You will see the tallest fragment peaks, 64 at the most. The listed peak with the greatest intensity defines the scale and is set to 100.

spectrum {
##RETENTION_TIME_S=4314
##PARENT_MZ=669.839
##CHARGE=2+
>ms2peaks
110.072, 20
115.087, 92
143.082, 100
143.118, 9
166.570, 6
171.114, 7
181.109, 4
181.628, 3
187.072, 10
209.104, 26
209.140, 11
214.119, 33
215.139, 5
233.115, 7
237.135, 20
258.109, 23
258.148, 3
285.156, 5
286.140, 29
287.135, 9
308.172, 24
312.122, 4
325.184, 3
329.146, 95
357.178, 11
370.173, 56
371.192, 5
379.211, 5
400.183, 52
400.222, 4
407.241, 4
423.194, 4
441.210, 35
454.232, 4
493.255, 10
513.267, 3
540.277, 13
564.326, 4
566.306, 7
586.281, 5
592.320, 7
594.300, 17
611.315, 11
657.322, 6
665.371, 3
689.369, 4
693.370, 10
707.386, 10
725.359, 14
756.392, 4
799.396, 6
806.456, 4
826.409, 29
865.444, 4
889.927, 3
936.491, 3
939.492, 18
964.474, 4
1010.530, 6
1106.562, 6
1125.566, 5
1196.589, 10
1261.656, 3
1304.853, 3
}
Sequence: [+43.0058]-VADALTNAVAHVD
Match confidence: firm
Mods: carbamylation on the N-terminus | Monoisotopic mass: 1337.6575 Da | Share of listed intensity explained: 81% | Observed mass: 1337.663 Da
Fragment matches: immonium H (110.072) | a1 (115.087) | b1 (143.082) | int(AV-28) (143.118) | int(AV) (171.114) | int(AH-28) (181.109) | int(AD) (187.072) | int(AH) (209.104) | int(HV-28) (209.140) | b2 (214.119) | int(LT) (215.139) | y2 (233.115) | int(HV) (237.135) | int(ADA) (258.109) | int(NAV) (285.156) | int(TNA) (287.135) | int(VAH) (308.172) | b3 (329.146) | y3 (370.173) | int(ADAL) (371.192) | int(AVAH) (379.211) | b4 (400.183) | int(ALTN) (400.222) | int(VAHV) (407.241) | y4 (441.210) | b5 (513.267) | y5 (540.277) | y6 (611.315) | y7 (725.359) | b8 (799.396) | y8 (826.409) | y9 (939.492) | y10 (1010.530) | b11 (1106.562) | y11 (1125.566) | y12 (1196.589)

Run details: The sample derives from Homo sapiens. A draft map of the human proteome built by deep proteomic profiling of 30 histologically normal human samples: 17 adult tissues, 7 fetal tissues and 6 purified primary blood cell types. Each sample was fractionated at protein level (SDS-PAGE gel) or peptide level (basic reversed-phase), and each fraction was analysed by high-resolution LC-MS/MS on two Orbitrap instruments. Sample conditions: clinical group: histologically normal; time: adult; material: kidney; extract: basic reversed-phase peptide fractionation; method: basic reversed-phase fractionation, LTQ Orbitrap Velos; fraction: 11. Tandem mass spectra were obtained by HCD.